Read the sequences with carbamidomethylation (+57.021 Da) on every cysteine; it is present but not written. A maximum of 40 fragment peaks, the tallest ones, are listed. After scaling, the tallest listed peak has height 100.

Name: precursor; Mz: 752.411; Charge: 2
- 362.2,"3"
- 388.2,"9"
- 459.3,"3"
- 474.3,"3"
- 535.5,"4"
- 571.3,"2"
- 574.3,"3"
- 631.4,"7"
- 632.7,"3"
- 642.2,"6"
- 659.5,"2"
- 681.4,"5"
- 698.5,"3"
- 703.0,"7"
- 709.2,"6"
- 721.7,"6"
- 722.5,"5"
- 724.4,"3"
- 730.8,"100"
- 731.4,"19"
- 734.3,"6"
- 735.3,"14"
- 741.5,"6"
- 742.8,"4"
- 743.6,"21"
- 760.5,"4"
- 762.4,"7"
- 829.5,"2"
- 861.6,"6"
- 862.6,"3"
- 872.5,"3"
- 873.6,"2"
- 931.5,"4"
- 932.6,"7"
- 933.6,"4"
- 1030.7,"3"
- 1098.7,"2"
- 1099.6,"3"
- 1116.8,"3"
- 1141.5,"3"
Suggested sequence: VPNYVK(carb)TSLAPGSK (75%); alternatively (carb)-VPNYVKTSLAPGSK (15%)
Measured neutral mass: 1502.807 Da
Fragment assignments (best match): 388.2 y4, 459.3 y5, 474.3 b4, 659.5 y7, 703.0 y13++, 743.6 parent-H2O++, 760.5 y8, 931.5 y9, 932.6 b8, 933.6 b8 M+1, 1030.7 y10, 1098.7 b10-H2O, 1099.6 b10-NH3

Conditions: The sample comes from Bacillus subtilis subsp. subtilis str. 168. Experimental condition: strain: 168 trp+; material: cells; extract: Lys-C digest; method: LTQ Orbitrap Elite, CID. Fragmentation: CID. The fragment scans are low resolution (about ±0.5 m/z).